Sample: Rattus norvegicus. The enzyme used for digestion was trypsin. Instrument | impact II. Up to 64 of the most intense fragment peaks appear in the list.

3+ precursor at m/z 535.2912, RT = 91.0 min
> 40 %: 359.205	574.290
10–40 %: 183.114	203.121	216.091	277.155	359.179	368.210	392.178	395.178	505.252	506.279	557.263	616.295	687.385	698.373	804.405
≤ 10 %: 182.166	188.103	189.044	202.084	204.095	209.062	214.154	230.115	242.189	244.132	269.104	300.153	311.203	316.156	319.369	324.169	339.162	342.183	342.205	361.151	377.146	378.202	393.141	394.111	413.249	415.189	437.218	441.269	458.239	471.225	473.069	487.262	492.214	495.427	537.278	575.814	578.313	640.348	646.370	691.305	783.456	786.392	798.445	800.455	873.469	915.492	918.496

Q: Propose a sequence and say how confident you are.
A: GLELYLDLLSQPSR - 99%

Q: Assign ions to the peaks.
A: y5 574.290 | y3 359.205 | y6 687.385 | internal-YLD 392.178 | y5-NH3 557.263 | b7 804.405 | y9-NH3(2+) 506.279 | b7-H2O 786.392 | y4(2+) 244.132 | y3-NH3 342.183 | b3 300.153 | y8 915.492 | y4 487.262 | y8(2+) 458.239 | y7 800.455

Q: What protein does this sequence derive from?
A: Glutathione S-transferase theta-2 (Gstt2, P30713), residues 2 to 15.